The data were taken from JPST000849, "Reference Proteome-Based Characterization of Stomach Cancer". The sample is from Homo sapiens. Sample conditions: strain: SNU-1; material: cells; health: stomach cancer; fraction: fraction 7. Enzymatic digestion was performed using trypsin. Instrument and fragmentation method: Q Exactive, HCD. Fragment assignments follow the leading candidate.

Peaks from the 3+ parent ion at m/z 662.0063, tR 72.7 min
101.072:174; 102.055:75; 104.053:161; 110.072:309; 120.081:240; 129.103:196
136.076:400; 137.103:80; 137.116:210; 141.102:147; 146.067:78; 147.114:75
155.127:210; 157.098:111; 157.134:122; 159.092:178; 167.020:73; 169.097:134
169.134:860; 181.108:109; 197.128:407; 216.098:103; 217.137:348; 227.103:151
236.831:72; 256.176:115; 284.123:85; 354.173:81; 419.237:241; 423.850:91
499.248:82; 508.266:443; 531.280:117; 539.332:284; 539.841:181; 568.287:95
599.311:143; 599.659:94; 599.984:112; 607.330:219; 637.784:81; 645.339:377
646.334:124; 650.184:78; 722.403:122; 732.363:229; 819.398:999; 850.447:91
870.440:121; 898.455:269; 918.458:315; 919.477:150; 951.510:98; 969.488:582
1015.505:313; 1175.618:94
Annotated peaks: 155.127 y(1) +K(+8.01) | 256.176 y(2) +T | 419.237 y(3) +Y | 645.339 y(5) +PE | 732.363 y(6) +S | 819.398 y(7) +S | 918.458 y(8) +V | 1015.505 y(9) +P | 508.266 b(4) | 607.330 b(5) +V | 898.455 b(8) +YAG | 969.488 b(9) +A | 137.116 y(1)-H2O | 499.248 y(9)-H2O++ | 141.102 int(AP-CO) | 169.097 int(AP) | 169.134 int(PV-CO) | 197.128 int(PV) | 227.103 int(PE) | 102.055 imm(E) | 110.072 imm(H) | 136.076 imm(Y) | 159.092 imm(W)
Ranking: {"LWAHVYAGAPVSSPEYTK(+8.01)": 0.99}
Mods: a heavy SILAC label on K18; Calculated mass: 1982.9982 Da; Precursor error: -0.5 ppm; Backbone bonds with an ion: 11 of 17; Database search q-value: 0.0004; Order taken from the database: L1-H4, Y6-G8, P14-E15